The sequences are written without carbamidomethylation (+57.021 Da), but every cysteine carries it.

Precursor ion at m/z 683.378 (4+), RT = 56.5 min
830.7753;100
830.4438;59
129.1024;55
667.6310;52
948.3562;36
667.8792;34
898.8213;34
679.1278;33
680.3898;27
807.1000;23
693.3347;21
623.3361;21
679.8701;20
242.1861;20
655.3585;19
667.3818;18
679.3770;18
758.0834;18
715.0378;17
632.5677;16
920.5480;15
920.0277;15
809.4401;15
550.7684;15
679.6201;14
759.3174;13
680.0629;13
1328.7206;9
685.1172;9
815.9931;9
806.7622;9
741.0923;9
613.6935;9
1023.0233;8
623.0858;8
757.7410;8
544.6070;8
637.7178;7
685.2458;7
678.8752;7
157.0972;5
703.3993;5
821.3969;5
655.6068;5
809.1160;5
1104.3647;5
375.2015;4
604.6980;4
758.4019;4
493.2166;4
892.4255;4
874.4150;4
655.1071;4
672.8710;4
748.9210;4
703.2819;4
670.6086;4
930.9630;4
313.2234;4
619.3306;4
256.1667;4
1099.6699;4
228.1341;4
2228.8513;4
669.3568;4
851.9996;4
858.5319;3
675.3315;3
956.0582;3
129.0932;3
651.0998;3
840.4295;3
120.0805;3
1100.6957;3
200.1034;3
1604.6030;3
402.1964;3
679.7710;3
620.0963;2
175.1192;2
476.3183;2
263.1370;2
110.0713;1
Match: LKAFKVALLDVFREAHAQSIGM[+15.9949]NR - good, 90%
Formula: C122H200N36O33S | Theoretical neutral mass: 2729.4799 Da | Bonds covered: 12 of 23 | From protein: DNA replication licensing factor MCM3 (MCM3, P25205) | Precursor neutral mass: 2729.483 Da | Order not fixed by the main ion series: V6-D10, V11-E14, A15-H16, S19-I20, G21-N23
Identified fragments:
imm. H: 110.07
imm. F: 120.08
y1: 175.12
b2: 242.19
b3: 313.22
y7-H2O++: 402.20
y4: 493.22
y14+++: 544.61
y10++: 550.77
b16+++: 613.69
y22++++: 623.09
y22++++ isotope: 623.34
y23++++: 655.11
precursor-CH4SO++++: 667.38
precursor-CH4SO++++ isotope: 667.63
precursor-CH4SO++++ 2nd isotope: 667.88
y6-H2O: 675.33
precursor-H2O++++: 678.88
precursor-NH3++++: 679.13
precursor-NH3++++ isotope: 679.38
b18+++: 680.06
y6: 693.33
y19+++: 715.04
y20+++: 757.74
y21+++: 806.76
y21+++ isotope: 807.10
b14++: 815.99
y7: 821.40
y22+++: 830.44
y22+++ isotope: 830.78
y8-H2O: 874.42
y8: 892.43
b16++: 920.03
b10: 1099.67

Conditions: The sample was obtained from Homo sapiens. The protease used was trypsin. Fragmentation method: HCD.